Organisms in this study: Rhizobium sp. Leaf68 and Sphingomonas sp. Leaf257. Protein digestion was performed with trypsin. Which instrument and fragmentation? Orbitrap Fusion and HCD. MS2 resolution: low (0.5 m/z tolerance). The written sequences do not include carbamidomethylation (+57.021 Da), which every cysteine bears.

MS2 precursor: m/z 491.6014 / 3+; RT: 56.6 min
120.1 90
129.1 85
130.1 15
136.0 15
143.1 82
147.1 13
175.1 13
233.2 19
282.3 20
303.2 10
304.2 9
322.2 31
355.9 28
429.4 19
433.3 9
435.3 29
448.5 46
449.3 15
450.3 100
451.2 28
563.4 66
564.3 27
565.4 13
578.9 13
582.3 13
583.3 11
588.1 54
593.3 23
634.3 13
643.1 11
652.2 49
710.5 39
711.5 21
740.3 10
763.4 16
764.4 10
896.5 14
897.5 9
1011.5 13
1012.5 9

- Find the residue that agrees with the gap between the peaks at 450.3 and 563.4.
  Measured gap 113.1 versus residue mass 113.1: a match to leucine or isoleucine (L/I).

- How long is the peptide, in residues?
  The peptide has 12 residues.

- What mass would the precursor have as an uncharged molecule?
  Take the m/z, subtract 1.00728, multiply what remains by 3, and you get 1471.782 Da.

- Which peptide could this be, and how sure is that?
  GIKYDGEFIFRK, 99%

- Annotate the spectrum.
  120.1 [imm. F]; 129.1 [y1-H2O]; 136.0 [imm. Y]; 143.1 [a2]; 147.1 [y1]; 282.3 [y4^2 or b3-NH3]; 303.2 [y2]; 355.9 [y5^2]; 433.3 [y3-NH3]; 435.3 [y10^3]; 448.5 [y7^2]; 450.3 [y3]; 451.2 [y3+i]; 563.4 [y4]; 564.3 [y4+i]; 578.9 [y9-H2O^2]; 588.1 [y9^2]; 634.3 [b6]; 643.1 [y10-H2O^2]; 652.2 [y10^2]; 710.5 [y5]; 711.5 [y5+i]; 763.4 [b7]; 764.4 [b7+i]; 896.5 [y7]; 897.5 [y7+i]; 1011.5 [y8]; 1012.5 [y8+i]

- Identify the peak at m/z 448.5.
  The peak at m/z 448.5 is assigned to y7^2, which represents the last 7 residues (GEFIFRK), charge 2+.